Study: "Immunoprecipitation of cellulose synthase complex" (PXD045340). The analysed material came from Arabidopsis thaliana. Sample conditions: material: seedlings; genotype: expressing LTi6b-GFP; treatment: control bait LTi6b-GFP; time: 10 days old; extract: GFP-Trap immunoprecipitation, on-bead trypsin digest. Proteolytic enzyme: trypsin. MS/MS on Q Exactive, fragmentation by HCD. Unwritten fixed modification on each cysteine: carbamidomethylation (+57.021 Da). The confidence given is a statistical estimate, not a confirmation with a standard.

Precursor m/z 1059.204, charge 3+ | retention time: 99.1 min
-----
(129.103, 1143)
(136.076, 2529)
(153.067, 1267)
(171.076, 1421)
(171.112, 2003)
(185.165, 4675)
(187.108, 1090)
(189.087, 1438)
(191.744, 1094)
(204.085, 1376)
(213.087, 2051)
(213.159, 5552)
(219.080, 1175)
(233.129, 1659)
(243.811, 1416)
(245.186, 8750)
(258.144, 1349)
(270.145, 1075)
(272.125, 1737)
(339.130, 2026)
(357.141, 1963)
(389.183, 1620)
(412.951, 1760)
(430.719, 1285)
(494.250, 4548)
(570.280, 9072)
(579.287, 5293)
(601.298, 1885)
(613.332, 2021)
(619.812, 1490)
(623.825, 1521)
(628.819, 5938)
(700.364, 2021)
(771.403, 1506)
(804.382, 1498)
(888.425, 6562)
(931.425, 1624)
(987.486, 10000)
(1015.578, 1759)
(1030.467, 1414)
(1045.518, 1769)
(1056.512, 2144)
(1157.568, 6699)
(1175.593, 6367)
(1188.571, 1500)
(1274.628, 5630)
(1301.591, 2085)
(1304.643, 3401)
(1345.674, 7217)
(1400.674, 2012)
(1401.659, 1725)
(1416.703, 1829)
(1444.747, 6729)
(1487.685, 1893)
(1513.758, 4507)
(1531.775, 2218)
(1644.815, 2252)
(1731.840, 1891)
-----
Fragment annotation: 245.19 -> y2, 1015.58 -> y11, 1644.82 -> y17, 1731.84 -> y18, 189.09 -> b2, 888.43 -> b9, 987.49 -> b10, 494.25 -> b10^2, 1175.59 -> b12, 1274.63 -> b13, 1345.67 -> b14, 1444.75 -> b15, 1531.78 -> b16, 1188.57 -> b25^2, 1416.70 -> b30^2, 171.08 -> b2-18, 1056.51 -> b11-18, 1157.57 -> b12-18, 579.29 -> b12-18^2, 628.82 -> b13-18^2, 1513.76 -> b16-18, 171.11 -> internal VA, 185.17 -> internal VL-28, 187.11 -> internal VS, 213.09 -> internal PD, 213.16 -> internal VL, 258.14 -> internal AVS, 272.13 -> internal DGV, 357.14 -> internal SPDG, 136.08 -> immonium Y
Top hit: STLAGHTGYVSTVAVSPDGSLCASGGKDGVVLL (confidence 0.90)
Calculated monoisotopic mass: 3174.5867 Da
Cleavages seen: 12 of 32
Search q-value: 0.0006
Protein match: Small ribosomal subunit protein RACK1z (RACK1A, O24456)
Protein positions: 188-220
Protein's organism: Arabidopsis thaliana
Observed mass: 3174.590 Da
Residues the ladder does not order: S1-T2, L3-Y9, S11-T12, P17-C22, A23-G25, G26-V30